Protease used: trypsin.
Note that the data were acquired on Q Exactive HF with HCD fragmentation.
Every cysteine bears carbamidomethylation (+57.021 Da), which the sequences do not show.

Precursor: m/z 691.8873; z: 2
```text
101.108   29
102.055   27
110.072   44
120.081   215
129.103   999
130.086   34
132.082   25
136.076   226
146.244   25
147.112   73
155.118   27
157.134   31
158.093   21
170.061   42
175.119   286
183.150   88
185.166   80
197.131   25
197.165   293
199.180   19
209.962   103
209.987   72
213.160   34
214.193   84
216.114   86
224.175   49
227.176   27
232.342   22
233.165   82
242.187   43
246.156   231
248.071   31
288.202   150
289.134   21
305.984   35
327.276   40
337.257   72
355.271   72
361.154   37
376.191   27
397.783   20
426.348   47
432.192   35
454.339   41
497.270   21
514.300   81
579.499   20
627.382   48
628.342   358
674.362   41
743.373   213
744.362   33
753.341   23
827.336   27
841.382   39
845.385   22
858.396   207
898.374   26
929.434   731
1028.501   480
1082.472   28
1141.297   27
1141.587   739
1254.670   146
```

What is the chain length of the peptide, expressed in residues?
12 amino acid residues.

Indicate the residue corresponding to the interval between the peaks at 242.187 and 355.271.
Gap of 113.084 observed, consistent with residue mass 113.084 for leucine or isoleucine (L/I).

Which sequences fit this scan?
* KILVADDNPEIR (confident)

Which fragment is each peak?
101.108 a1, 102.055 immonium E, 158.093 y1-NH3, 175.119 y1, 185.166 internal LV-CO, 199.180 internal IL-CO, 213.160 internal LV, 214.193 a2, 224.175 b2-H2O, 227.176 internal IL, 242.187 b2, 288.202 y2, 327.276 a3, 337.257 b3-H2O, 355.271 b3, 454.339 b4, 497.270 y4-NH3, 514.300 y4, 628.342 y5, 743.373 y6, 858.396 y7, 929.434 y8, 1028.501 y9, 1141.587 y10, 1254.670 y11